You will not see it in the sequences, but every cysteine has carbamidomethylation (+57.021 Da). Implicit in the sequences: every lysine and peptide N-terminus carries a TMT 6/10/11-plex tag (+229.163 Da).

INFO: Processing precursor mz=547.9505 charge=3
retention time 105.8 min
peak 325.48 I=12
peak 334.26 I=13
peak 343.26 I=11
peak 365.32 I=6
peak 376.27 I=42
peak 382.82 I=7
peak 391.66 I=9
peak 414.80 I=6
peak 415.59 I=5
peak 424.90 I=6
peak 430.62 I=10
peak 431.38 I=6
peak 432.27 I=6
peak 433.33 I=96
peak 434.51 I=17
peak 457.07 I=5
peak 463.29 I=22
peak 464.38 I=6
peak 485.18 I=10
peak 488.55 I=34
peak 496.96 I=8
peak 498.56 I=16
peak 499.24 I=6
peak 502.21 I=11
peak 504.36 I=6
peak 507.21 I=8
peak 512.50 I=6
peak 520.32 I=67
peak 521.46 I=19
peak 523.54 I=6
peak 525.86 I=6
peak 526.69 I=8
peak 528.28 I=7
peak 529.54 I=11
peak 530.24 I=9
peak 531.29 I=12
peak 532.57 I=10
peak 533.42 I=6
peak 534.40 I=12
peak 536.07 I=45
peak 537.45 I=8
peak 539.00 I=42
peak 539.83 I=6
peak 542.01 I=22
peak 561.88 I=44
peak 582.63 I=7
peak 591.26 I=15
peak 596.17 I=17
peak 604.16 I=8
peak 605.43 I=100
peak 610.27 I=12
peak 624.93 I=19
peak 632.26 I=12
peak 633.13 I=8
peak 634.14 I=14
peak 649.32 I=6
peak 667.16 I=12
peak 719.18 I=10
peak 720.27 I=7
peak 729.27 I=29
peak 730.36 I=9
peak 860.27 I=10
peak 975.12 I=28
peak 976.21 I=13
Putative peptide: LPCEMDFSGK
Match confidence: confident
Calculated monoisotopic mass: 1640.8308 Da
Mass error: -0.7 ppm
From protein: Glycine dehydrogenase (decarboxylating), mitochondrial (GLDC, P23378)
Measured neutral mass: 1640.830 Da
Residues whose order the peaks leave open: P2-E4
Fragment assignments: b8 2+ 605.43, y2 433.33, y3 520.32, b7 2+ 561.88, y1 376.27, b6 2+ 488.55, b4 729.27, precursor-H2O 3+ 542.01, y3 M+1 521.46, b9-H2O 2+ 624.93, y2 M+1 434.51, y4 2+ 334.26, b1 343.26, b5 2+ 430.62, b4 M+1 730.36, y5 2+ 391.66, y4-H2O 649.32

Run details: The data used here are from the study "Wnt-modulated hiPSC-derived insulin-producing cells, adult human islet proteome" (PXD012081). Biological source: Homo sapiens. Sample conditions: run type: fraction series; material: hiPSC-derived pancreatic endocrine cells and adult pancreatic islets (mixed in TMT pool); extract: basic pH reversed-phase peptide fraction. Proteolytic enzyme: trypsin. Acquisition: CID on Orbitrap Fusion. Fragment tolerance: 0.5 m/z.